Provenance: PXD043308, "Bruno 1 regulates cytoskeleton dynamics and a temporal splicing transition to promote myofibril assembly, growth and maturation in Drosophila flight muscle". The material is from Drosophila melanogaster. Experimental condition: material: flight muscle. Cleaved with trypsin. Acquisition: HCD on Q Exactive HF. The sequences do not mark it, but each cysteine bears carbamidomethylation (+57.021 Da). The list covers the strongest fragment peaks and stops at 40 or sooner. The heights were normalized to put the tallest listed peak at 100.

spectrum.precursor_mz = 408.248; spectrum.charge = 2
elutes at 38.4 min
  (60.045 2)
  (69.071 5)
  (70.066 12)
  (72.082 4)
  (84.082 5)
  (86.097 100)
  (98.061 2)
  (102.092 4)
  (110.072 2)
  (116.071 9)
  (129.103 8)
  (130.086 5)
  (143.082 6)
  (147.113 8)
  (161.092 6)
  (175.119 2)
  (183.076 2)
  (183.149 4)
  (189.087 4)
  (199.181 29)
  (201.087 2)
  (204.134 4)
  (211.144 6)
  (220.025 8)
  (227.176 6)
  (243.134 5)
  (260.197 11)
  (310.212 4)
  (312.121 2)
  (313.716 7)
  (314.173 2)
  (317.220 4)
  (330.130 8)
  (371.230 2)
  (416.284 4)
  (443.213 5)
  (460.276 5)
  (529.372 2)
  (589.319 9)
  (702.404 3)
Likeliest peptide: LIAEEIK
ID confidence: 45%
Other contenders: LLAEELK (prob. 45%)
Neutral mass: 814.481 Da
What each peak is for the first candidate: 84.082 = K-17 immonium | 86.097 = L/I immonium | 129.103 = y(1)-18 | 130.086 = y(1)-17 | 147.113 = y(1) | 183.076 = internal-AE-18 | 199.181 = a(2) | 201.087 = internal-AE | 227.176 = b(2) | 243.134 = internal-EI | 260.197 = y(2) | 312.121 = internal-AEE-18 | 314.173 = internal-IAE | 330.130 = internal-AEE | 371.230 = y(3)-18 | 443.213 = internal-IAEE | 589.319 = y(5) | 702.404 = y(6)